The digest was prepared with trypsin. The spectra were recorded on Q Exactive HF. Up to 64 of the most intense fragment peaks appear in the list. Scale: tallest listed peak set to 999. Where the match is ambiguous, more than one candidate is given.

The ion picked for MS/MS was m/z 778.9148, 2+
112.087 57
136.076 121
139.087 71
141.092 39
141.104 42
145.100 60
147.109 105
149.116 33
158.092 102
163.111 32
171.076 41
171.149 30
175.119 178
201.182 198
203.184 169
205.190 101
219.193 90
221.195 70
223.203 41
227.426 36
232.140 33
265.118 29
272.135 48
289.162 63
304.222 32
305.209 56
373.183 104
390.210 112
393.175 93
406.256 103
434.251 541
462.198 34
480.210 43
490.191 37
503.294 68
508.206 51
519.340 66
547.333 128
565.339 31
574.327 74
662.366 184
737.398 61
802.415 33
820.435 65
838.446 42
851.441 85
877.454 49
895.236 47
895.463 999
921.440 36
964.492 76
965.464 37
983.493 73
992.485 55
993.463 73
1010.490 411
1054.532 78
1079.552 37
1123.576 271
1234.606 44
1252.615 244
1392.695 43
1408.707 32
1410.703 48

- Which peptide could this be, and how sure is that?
    [iTRAQ8plex]-ELN[Deamidated]GTYAITGGR - 0.99

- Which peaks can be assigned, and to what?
  y1 175.12
y2 232.14
y3 289.16
y4 390.21
y5 503.29
y6 574.33
y7 737.40
y8 838.45
y9 895.46
y10 1010.49
y11 1123.58
b1 434.25
b2 547.33
b3 662.37
b5 820.44
b6 983.49
b7 1054.53
y1-NH3 158.09
y3-NH3 272.14
y4-NH3 373.18
y9-H2O 877.45
y10-H2O 992.49
y10-NH3 993.46
b5-H2O 802.42
a1 406.26
a2 519.34
internal-TY 265.12
internal-GTYA 393.18
immonium R-NH3 112.09
immonium Y 136.08

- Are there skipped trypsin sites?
  None.

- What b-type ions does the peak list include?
  b1, b2, b3, b5, b6 and b7.